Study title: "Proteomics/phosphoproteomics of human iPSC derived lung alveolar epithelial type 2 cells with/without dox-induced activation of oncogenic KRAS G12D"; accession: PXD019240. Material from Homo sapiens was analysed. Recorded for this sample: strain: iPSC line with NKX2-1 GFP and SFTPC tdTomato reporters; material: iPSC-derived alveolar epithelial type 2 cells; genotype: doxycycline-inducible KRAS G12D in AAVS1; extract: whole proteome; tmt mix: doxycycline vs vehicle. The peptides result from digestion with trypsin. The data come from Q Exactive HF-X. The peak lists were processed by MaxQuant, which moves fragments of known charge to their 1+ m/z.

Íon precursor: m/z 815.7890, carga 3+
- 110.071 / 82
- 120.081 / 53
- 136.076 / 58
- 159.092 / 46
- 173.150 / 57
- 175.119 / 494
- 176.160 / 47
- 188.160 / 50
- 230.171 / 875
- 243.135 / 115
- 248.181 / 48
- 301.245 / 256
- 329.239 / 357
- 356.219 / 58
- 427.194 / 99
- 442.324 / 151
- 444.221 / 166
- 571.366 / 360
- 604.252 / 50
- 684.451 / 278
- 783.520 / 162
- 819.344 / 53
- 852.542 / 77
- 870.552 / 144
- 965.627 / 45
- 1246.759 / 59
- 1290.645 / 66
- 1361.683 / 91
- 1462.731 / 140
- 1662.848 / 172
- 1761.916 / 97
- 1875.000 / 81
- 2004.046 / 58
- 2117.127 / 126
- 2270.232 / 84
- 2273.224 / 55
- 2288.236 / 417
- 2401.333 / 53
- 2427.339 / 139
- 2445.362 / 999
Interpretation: [TMT6plex]-VLELVSITANK[TMT6plex]NTC[Carbamidomethyl]PGDR [0.99]
Mods: a TMT 6/10/11-plex tag on the N-terminus, a TMT 6/10/11-plex tag on K11 and carbamidomethylation on C14
Calculated monoisotopic mass: 2444.3463 Da
Error: -0.5 ppm
Intensity explained: 82%
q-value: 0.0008
From protein: Serine hydroxymethyltransferase, mitochondrial (SHMT2, P34897)
Protein's organism: Homo sapiens
Precursor neutral mass: 2444.345 Da
Ions assigned:
175.119	y1
230.171	tag ion
243.135	internal LE
301.245	a1
329.239	b1
356.219	internal LEL
427.194	y4-NH3
442.324	b2
444.221	y4
571.366	b3
604.252	y5
684.451	b4
783.520	b5
819.344	y7
852.542	b6-H2O
870.552	b6
965.627	b7-H2O
1290.645	y9
1361.683	y10
1462.731	y11
1662.848	y13
1761.916	y14
1875.000	y15
2004.046	y16
2117.127	y17
2445.362	parent